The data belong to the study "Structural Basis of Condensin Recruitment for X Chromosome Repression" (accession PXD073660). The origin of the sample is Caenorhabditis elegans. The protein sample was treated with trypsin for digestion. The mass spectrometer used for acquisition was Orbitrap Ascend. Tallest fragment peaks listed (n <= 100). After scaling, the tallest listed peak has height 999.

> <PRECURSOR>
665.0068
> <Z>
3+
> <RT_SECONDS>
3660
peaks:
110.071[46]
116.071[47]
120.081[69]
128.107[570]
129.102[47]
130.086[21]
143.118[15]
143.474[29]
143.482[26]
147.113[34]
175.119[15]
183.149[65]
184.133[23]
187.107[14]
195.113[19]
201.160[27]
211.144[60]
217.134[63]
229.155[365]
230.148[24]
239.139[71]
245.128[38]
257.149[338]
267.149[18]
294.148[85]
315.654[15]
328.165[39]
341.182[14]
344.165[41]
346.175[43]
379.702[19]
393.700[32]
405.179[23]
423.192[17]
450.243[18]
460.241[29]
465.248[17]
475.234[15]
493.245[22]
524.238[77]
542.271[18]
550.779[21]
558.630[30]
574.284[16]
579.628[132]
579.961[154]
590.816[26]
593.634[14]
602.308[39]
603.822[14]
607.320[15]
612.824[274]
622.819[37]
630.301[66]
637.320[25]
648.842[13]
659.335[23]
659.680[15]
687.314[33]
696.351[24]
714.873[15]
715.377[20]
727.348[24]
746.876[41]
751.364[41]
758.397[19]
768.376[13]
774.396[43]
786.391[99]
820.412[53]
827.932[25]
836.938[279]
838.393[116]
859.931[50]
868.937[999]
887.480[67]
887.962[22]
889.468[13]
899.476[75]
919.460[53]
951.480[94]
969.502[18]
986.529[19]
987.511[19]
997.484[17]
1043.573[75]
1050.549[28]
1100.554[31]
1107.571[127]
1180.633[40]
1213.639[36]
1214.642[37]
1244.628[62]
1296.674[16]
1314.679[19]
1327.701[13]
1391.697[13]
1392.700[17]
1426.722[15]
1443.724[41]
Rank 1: (+42.01)-ITPFTFHGVISNITEM(+15.99)K - 90%
Chemical formula: C91H141N21O27S; Calculated mass: 1992.0027 Da; Intensity explained: 79%; Bonds covered: 16 of 16; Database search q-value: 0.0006; Order not shown by the fragments: none
Annotated peaks:
- y1, 147.113
- y2, 294.148
- y3, 423.192
- y4, 524.238
- y5, 637.320
- y6, 751.364
- y7, 838.393
- y8, 951.480
- y9, 1050.549
- y10, 1107.571
- y11, 1244.628
- y11(2+), 622.819
- y12, 1391.697
- y12(2+), 696.351
- y13(2+), 746.876
- y14(2+), 820.412
- y15(2+), 868.937
- y15(3+), 579.628
- y16(2+), 919.460
- b2, 257.149
- y1-18, 129.102
- y1-17, 130.086
- y2-64, 230.148
- y3-18, 405.179
- y4-64, 460.241
- y7-64, 774.396
- y8-64, 887.480
- y10-64, 1043.573
- y11-64, 1180.633
- y11-64(2+), 590.816
- y12-64, 1327.701
- y13-64(2+), 714.873
- y15-64(2+), 836.938
- y15-18(2+), 859.931
- b2-18, 239.139
- b11-18(2+), 612.824
- a1, 128.107
- a2, 229.155
- prec-17(3+), 659.335
- internal PF-28, 217.134
- internal PF, 245.128
- internal TPF-18, 328.165
- internal TPF, 346.175
- internal PFTF, 493.245
- internal PFTFH, 630.301
- immonium H, 110.071
- immonium F, 120.081
- y15(3+) M+1, 579.961
- y13-64(2+) M+1, 715.377
- y12 M+1, 1392.700